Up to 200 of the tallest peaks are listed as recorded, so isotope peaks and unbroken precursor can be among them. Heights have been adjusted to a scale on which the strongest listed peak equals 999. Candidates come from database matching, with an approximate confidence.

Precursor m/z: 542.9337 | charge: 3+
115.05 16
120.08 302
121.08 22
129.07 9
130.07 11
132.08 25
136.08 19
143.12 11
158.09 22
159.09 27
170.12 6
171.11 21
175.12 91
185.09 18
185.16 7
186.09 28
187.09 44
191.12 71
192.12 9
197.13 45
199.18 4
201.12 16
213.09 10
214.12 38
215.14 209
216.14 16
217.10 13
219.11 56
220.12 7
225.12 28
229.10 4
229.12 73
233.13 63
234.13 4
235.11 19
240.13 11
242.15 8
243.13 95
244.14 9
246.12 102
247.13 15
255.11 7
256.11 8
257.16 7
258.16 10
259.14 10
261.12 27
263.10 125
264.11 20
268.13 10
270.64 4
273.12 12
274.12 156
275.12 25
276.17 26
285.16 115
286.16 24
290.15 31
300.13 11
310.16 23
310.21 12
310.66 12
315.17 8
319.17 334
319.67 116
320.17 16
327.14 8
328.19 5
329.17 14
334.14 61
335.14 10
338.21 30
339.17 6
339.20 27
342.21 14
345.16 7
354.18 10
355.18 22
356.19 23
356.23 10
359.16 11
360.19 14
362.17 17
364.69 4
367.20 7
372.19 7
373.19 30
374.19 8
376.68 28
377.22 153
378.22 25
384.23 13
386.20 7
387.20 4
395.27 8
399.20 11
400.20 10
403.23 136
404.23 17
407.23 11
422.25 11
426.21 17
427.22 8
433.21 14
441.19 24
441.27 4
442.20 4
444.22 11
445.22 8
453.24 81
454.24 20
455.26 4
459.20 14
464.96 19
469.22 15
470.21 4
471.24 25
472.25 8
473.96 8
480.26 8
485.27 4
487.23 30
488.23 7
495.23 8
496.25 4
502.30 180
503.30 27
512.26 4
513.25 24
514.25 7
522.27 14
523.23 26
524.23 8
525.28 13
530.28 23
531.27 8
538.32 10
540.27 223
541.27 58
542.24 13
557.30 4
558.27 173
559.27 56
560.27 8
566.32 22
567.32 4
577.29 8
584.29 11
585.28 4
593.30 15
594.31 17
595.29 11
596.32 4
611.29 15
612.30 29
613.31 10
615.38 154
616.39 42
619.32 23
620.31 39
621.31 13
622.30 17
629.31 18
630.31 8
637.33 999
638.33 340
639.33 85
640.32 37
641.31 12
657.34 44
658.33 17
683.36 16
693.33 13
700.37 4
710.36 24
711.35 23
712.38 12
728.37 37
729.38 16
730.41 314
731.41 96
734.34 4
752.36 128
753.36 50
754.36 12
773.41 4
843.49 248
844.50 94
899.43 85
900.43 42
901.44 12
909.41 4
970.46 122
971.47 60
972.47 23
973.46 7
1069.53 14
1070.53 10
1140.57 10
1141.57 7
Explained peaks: 120.08 = imm. F, 121.08 = imm. F iso1, 136.08 = imm. Y, 143.12 = int AV-CO, 158.09 = y(1)-NH3, 159.09 = imm. W, 171.11 = int AV, 175.12 = y(1), 185.09 = int DP-CO, 186.09 = int NA, 191.12 = int AF-CO, 192.12 = int AF-CO iso1, 213.09 = int DP, 214.12 = int VN, 219.11 = int AF, 220.12 = int AF iso1, 233.13 = int PY-CO, 234.13 = int PY-CO iso1, 235.11 = int FD-CO, 242.15 = int AVA, 246.12 = a(2), 247.13 = a(2) iso1, 256.11 = b(2)-H2O, 259.14 = y(2)-NH3, 261.12 = int PY, 263.10 = int FD, 264.11 = int FD iso1, 270.64 = y(4) 2+, 274.12 = b(2), 275.12 = b(2) iso1, 276.17 = y(2), 285.16 = int VNA, 286.16 = int VNA iso1, 310.16 = y(5)-H2O 2+, 310.66 = y(5)-H2O 2+ iso1, 319.17 = y(5) 2+, 319.67 = y(5) 2+ iso1, 320.17 = y(5) 2+ iso2, 334.14 = int AFD, 335.14 = int AFD iso1, 355.18 = b(3)-H2O, 356.19 = int NAVA, 360.19 = y(3)-NH3, 362.17 = int PYT, 373.19 = b(3), 374.19 = b(3) iso1, 376.68 = y(6) 2+, 377.22 = y(3), 378.22 = y(3) iso1, 384.23 = int VNAV, 400.20 = int WVN, 433.21 = int VAFD, 469.22 = b(4)-H2O, 487.23 = b(4), 488.23 = b(4) iso1, 522.27 = y(4)-H2O, 530.28 = a(5), 540.27 = y(4), 558.27 = b(5), 559.27 = b(5) iso1, 560.27 = b(5) iso2, 619.32 = y(5)-H2O, 620.31 = y(5)-NH3, 621.31 = y(5)-NH3 iso1, 637.33 = y(5), 638.33 = y(5) iso1, 639.33 = y(5) iso2, 657.34 = b(6), 658.33 = b(6) iso1, 710.36 = b(7)-H2O, 711.35 = b(7)-NH3, 728.37 = b(7), 729.38 = b(7) iso1, 734.34 = y(6)-H2O, 752.36 = y(6), 753.36 = y(6) iso1, 754.36 = y(6) iso2, 899.43 = y(7), 900.43 = y(7) iso1, 901.44 = y(7) iso2, 970.46 = y(8), 971.47 = y(8) iso1, 972.47 = y(8) iso2, 973.46 = y(8) iso3, 1069.53 = y(9), 1070.53 = y(9) iso1, 1140.57 = y(10), 1141.57 = y(10) iso1
ID: SWVNAVAFDPYTTR (confident)
Elemental formula: C75H107N19O22
Theoretical neutral mass: 1625.7838 Da
Share of listed intensity explained: 63%
Protein: Dystrophia myotonica WD repeat-containing protein (DMWD, Q09019)
Precursor neutral mass: 1625.779 Da

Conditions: Sample origin: Homo sapiens. Cleavage enzyme: trypsin. Fragmentation: HCD.